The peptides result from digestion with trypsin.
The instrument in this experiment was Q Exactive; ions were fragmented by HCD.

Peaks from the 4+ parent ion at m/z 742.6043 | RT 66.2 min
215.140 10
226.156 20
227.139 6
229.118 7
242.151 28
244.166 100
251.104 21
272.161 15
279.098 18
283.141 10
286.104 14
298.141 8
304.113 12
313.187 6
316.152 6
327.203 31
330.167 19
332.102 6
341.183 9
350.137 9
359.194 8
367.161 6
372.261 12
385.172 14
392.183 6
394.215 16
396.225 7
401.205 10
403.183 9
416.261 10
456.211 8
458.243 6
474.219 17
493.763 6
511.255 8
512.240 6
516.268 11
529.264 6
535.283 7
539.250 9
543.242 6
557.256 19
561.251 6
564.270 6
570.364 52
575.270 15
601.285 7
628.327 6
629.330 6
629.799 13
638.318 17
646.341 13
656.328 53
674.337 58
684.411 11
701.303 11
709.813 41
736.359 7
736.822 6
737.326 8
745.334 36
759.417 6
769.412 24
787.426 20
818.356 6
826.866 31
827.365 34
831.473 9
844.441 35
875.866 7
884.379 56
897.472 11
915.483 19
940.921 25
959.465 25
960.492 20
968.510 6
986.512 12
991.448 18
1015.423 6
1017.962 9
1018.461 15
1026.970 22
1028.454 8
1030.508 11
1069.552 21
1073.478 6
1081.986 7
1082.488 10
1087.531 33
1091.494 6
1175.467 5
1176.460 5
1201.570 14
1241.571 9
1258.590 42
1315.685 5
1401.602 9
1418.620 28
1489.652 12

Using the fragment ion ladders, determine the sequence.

The 4+ precursor ion, m/z 742.6043, has neutral mass 2966.388 Da.

Reading the y ions from the C-terminus, with water plus a proton (19.018) as the start:
y2 244.166: +225.148 = maybe K + P; order not shown
y3 372.261: +128.095 = K
y5 570.364: +198.103 = maybe P + T; order not shown
y6 684.411: +114.047 = N
y7 844.441: +160.030 = C(+57.02)
y8 959.465: +115.024 = D
y9 1030.508: +71.043 = A
y10 1087.531: +57.023 = G
y11 1201.570: +114.039 = N
y12 1258.590: +57.020 = G
y13 1418.620: +160.030 = C(+57.02)
y14 1489.652: +71.032 = A
Last y ion to MH+: 1477.74 = a gap (residues unknown)

b ions in order from the N-terminus, measured from a proton (1.007):
b(n) 272.161: +271.154 = a gap (residues unknown)
b(n) 359.194: +87.033 = S
b(n) 474.219: +115.025 = D
b(n) 575.270: +101.051 = T
b(n) 674.337: +99.067 = V
b(n) 787.426: +113.089 = L/I
b(n) 915.483: +128.057 = Q
b(n) 986.512: +71.029 = A
b(n) 1315.685: +329.173 = a gap (residues unknown)

The complement of y 1489.652 lies 163.07 from b 1315.685: Y

Together the steps give [271.154 Da]SDTVLQA[329.173 Da]YAC(cam)GNGADC(cam)N[198.103 Da]K[225.148 Da], with each open stretch written as its mass. I and L are not distinguished.

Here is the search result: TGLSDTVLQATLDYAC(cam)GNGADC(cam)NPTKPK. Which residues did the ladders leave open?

Gap 271.154 -> TGL (271.153)
Gap 329.173 -> TLD (329.159)
Gap 198.103 -> PT (198.100)
Gap 225.148 -> PK (225.148)
Whole peptide: calculated 2966.375 Da, measured 2966.388.

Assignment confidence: secure
Peak assignments:
int TL 215.14
y2-H2O 226.16
y2-NH3 227.14
int LD 229.12
int LQ 242.15
y2 244.17
int DY-CO 251.10
b3 272.16
int DY 279.10
int SDT-H2O 286.10
int LSD-H2O 298.14
int SDT 304.11
int LQA 313.19
int LSD 316.15
int PTK 327.20
int TLD 330.17
int C(cam)GN 332.10
b4-H2O 341.18
int DYA 350.14
b4 359.19
y3 372.26
int LDY 392.18
int ATLD 401.21
int SDTV 403.18
b5-H2O 456.21
b5 474.22
b6-H2O 557.26
y5 570.36
b6 575.27
y11²⁺ 601.29
y12²⁺ 629.80
a7 646.34
b7-H2O 656.33
b7 674.34
y6 684.41
y13-NH3²⁺ 701.30
y13²⁺ 709.81
y14-NH3²⁺ 736.82
y14-NH3²⁺ 13C 737.33
y14²⁺ 745.33
b8-H2O 769.41
b8 787.43
y15-NH3²⁺ 818.36
y15²⁺ 826.87
y15²⁺ 13C 827.37
y7 844.44
y16-NH3²⁺ 875.87
y16²⁺ 884.38
b9-H2O 897.47
b9 915.48
y17²⁺ 940.92
y8 959.47
b10-H2O 968.51
b10 986.51
y18²⁺ 991.45
y19-H2O²⁺ 1017.96
y19-NH3²⁺ 1018.46
y19²⁺ 1026.97
y9 1030.51
b11-H2O 1069.55
y20-H2O²⁺ 1081.99
y20-NH3²⁺ 1082.49
y10 1087.53
y11 1201.57
y12-NH3 1241.57
y12 1258.59
b13 1315.69
y13-NH3 1401.60
y13 1418.62
y14 1489.65